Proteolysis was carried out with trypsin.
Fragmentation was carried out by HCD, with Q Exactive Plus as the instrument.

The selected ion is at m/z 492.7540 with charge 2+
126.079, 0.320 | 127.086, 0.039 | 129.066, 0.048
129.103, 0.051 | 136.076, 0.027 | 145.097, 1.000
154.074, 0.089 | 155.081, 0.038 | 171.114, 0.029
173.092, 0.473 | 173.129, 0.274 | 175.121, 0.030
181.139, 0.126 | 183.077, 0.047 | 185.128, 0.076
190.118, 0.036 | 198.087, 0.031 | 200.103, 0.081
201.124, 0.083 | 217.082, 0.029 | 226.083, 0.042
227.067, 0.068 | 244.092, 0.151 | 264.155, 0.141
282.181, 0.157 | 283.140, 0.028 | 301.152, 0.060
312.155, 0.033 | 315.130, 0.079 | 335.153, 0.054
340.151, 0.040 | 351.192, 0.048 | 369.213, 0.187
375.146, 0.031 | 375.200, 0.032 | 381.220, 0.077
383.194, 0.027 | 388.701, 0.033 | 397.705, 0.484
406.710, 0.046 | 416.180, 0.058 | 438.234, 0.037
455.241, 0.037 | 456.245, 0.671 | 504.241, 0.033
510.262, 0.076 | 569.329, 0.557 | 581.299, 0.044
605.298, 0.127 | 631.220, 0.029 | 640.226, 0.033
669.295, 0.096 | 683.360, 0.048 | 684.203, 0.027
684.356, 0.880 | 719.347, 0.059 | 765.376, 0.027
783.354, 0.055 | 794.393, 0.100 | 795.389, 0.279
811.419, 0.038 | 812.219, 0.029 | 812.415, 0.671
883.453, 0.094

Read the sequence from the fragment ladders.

Neutral precursor mass: 983.493 Da, from m/z 492.7540 at charge 2+.

y series read C-terminus first; origin at water plus a proton (19.018):
y1 185.128: +166.110 = R(+10.01)
y2 282.181: +97.053 = P
y3 369.213: +87.032 = S
y4 456.245: +87.032 = S
y5 569.329: +113.084 = L/I
y6 684.356: +115.027 = D
y7 812.415: +128.059 = Q
y8 883.453: +71.038 = A
From the last y ion to the intact peptide (MH+): 101.05 = T

b series (read from the N-terminus; start 1.007, a proton):
b2 173.092: +172.085 = a gap, perhaps A + T
b3 301.152: +128.060 = Q
b4 416.180: +115.028 = D

Answer: the peptide is TAQDLSSPR(+10.01), with calculated mass 983.491 Da. These steps cannot tell L from I.

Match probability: 0.99
Peak labels: 185.128 is y1 +R(+10.01) | 282.181 is y2 +P | 369.213 is y3 +S | 456.245 is y4 +S | 569.329 is y5 +L | 684.356 is y6 +D | 812.415 is y7 +Q | 406.710 is y7^2 | 883.453 is y8 +A | 173.092 is b2 +TA | 301.152 is b3 +Q | 416.180 is b4 +D | 438.234 is y4-18 | 795.389 is y7-17 | 397.705 is y7-18^2 | 155.081 is b2-18 | 283.140 is b3-18 | 783.354 is b8-17 | 145.097 is a2 | 173.129 is int(LS-28) | 200.103 is int(AQ) | 201.124 is int(LS) | 244.092 is int(QD) | 315.130 is int(AQD)